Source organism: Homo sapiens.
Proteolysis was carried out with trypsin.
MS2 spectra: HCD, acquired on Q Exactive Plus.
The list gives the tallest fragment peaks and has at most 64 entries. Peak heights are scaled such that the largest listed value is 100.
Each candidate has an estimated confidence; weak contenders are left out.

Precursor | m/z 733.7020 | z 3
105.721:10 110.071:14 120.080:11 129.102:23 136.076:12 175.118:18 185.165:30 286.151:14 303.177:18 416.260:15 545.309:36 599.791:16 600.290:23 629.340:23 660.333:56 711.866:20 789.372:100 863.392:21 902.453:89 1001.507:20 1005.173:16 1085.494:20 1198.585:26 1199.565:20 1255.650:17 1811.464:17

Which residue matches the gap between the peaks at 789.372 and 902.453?
Measured gap 113.081 versus residue mass 113.084: a match to leucine or isoleucine (L/I).

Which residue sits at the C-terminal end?
Arginine (R)

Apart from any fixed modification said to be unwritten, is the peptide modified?
The answer is no.

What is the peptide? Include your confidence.
SKYIHPDDELVLEDELQR (prob. 0.98)

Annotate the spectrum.
y1 +R at 175.118; y2 +Q at 303.177; y3 +L at 416.260; y4 +E at 545.309; y5 +D at 660.333; y6 +E at 789.372; y7 +L at 902.453; y8 +V at 1001.507; b5 at 629.340; b9 at 1085.494; b10 +L at 1198.585; b10++ at 599.791; y2-NH3 at 286.151; imm H at 110.071; imm Y at 136.076; b10++ 13C at 600.290

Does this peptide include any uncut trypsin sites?
1, namely after K2.

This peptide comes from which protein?
DNA polymerase delta subunit 2 (POLD2, P49005), residues 124 to 141.

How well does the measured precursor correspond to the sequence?
Calculation gives m/z 733.7025, hence an error of -0.6 ppm.

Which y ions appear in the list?
y1, y2, y3, y4, y5, y6, y7 and y8.